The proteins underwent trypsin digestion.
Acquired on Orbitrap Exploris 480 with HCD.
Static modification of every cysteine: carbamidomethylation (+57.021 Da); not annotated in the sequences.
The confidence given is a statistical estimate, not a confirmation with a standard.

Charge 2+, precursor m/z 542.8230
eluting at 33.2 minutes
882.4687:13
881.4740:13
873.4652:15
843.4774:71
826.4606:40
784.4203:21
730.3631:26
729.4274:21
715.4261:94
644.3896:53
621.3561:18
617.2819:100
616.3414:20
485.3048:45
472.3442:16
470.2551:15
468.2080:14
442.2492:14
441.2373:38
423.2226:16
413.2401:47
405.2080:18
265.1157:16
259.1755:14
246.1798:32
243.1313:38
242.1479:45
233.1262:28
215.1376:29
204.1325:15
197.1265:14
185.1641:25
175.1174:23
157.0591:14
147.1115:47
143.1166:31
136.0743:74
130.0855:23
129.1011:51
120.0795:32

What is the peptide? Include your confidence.
- AGIQAGDLIVK [0.99]

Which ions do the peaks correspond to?
* 129.1011 = y1-18
* 130.0855 = y1-17
* 147.1115 = y1
* 242.1479 = b3
* 246.1798 = y2
* 413.2401 = y8-18(2+)
* 423.2226 = b5-18
* 441.2373 = b5
* 472.3442 = y4
* 644.3896 = y6
* 715.4261 = y7
* 826.4606 = y8-17
* 843.4774 = y8

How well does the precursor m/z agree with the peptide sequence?
The theoretical m/z is 542.8217, which gives an error of +2.4 ppm.